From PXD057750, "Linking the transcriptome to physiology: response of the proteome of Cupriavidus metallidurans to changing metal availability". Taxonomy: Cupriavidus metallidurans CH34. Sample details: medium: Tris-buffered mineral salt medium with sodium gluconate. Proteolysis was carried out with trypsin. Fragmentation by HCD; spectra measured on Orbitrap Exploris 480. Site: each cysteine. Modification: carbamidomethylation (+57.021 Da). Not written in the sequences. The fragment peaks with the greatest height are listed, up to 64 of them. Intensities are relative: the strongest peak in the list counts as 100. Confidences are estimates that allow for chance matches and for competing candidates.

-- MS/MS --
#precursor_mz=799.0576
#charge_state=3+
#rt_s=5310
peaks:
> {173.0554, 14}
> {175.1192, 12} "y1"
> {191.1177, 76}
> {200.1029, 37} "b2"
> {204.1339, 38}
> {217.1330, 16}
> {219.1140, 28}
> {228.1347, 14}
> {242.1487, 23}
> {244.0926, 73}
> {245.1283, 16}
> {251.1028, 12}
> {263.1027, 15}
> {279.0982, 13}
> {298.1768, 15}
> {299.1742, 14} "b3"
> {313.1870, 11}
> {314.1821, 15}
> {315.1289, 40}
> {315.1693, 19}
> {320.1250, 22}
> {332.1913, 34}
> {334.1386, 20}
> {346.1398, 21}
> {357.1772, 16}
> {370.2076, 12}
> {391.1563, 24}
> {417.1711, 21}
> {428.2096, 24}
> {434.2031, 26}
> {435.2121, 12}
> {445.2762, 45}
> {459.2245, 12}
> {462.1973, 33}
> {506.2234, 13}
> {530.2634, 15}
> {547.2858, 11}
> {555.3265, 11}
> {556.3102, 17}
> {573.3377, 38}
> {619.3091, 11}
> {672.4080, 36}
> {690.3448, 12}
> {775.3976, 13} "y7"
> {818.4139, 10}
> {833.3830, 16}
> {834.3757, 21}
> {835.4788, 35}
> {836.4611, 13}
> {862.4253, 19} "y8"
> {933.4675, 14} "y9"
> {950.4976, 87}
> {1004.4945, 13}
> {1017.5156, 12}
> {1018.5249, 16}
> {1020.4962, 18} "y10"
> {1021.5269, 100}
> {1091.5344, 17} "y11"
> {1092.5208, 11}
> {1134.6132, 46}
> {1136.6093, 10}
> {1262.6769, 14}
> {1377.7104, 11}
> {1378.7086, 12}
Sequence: AQVYSPCGTQVLASASTAEAEVR
Probability: 90%
Lower-ranked matches: none
Molecular formula: C100H163N29O37S; Calculated monoisotopic mass: 2394.1485 Da; Matched intensity: 10%; Bonds covered: 8 of 22; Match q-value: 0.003; From protein: Large ribosomal subunit protein uL18 (rplR, Q1LI53); Residues: 38-60; Taxon: Cupriavidus metallidurans; Specificity: one end was not made by the enzyme; Order taken from the database: A1-Q2, Y4-L12, T17-V22